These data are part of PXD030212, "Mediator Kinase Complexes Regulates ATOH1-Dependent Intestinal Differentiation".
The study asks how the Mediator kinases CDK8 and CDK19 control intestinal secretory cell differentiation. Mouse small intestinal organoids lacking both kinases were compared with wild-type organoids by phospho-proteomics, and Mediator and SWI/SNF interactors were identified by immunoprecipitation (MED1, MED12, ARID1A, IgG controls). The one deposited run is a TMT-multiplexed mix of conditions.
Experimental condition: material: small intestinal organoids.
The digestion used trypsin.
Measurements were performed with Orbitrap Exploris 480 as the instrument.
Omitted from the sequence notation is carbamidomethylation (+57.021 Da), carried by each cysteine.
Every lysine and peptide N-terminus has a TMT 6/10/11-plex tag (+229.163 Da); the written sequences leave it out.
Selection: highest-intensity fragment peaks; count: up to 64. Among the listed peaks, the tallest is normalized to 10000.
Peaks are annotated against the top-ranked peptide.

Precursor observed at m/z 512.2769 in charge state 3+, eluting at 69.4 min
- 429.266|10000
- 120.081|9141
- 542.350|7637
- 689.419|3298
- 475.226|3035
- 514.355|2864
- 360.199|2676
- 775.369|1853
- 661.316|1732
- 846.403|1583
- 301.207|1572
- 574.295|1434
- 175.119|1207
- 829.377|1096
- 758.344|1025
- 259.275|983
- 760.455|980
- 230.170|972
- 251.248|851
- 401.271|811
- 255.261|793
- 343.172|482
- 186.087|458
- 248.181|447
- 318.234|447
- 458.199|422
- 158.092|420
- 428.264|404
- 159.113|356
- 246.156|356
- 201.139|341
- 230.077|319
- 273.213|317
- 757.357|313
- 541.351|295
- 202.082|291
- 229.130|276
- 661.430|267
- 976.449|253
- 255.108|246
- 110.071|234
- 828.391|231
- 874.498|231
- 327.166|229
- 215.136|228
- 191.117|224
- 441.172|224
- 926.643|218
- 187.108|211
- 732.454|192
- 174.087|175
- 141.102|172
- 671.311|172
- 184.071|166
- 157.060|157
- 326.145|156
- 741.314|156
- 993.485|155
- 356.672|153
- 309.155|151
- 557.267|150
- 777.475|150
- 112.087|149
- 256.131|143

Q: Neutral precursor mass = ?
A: In daltons, 1533.809, from (m/z − 1.00728) × 3.

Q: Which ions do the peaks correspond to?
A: y1 at 175.119 | y2 at 246.156 | y3 at 360.199 | y4 at 475.226 | y5 at 574.295 | y7 at 775.369 | y8 at 846.403 | b1 at 301.207 | b2 at 429.266 | b3 at 542.350 | b4 at 689.419 | b5 at 760.455 | b6 at 874.498 | y1-NH3 at 158.092 | y2-NH3 at 229.130 | y3-NH3 at 343.172 | y4-NH3 at 458.199 | y5-NH3 at 557.267 | y7-H2O at 757.357 | y7-NH3 at 758.344 | y8-H2O at 828.391 | y8-NH3 at 829.377 | y9-NH3 at 976.449 | a1 at 273.213 | a2 at 401.271 | a3 at 514.355 | int SV-CO at 159.113 | int NS-CO at 174.087 | int NS-H2O at 184.071 | int AN at 186.087 | int SV at 187.108 | int NS at 202.082 | int DN at 230.077 | Imm-R-NH3 at 112.087 | Imm-F at 120.081 | cleaved tag at 230.170

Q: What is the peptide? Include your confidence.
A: {"AQIFANSVDNAR": "99%"}

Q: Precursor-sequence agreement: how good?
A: Theoretical m/z 512.2774; mass error -0.9 ppm.

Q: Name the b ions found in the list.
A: b1, b2, b3, b4, b5 and b6.

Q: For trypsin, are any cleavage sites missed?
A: Missed sites: 0.